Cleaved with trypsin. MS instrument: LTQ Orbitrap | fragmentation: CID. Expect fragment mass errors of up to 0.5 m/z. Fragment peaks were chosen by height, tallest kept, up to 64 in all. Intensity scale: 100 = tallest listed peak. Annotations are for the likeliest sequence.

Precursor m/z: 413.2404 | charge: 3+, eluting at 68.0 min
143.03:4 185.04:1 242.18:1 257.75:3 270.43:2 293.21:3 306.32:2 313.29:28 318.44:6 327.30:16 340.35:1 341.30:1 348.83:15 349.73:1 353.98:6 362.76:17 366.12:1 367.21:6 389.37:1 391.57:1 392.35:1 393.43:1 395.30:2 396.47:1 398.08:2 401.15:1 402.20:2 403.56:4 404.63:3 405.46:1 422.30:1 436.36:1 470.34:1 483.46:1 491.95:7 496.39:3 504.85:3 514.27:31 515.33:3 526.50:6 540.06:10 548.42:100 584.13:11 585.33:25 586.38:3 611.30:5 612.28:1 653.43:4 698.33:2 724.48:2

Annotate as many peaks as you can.
367.21: y3 +YGK
514.27: y4 +F
257.75: y4^2
585.33: y5 +A
293.21: y5^2
698.33: y6 +I
491.95: y8^2 +RQ
548.42: y9^2 +L
584.13: y10^2 +A
143.03: b2 +AA
653.43: b6
327.30: b6^2
362.76: b7^2 +A
540.06: y9-NH3^2
395.30: b4-NH3
515.33: y4 M+1
586.38: y5 M+1

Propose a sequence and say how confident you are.
AALRQIAFYGK
Confidence: 0.99

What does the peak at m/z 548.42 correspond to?
Assignment for m/z 548.42: y9^2, i.e. the last 9 residues (LRQIAFYGK), charge 2+.

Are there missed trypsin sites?
Missed cleavages: 1; C-terminal to R4.

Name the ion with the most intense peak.
m/z 548.42 corresponds to y9^2, i.e. the last 9 residues (LRQIAFYGK), charge 2+.

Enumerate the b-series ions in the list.
b2, b6 and b7.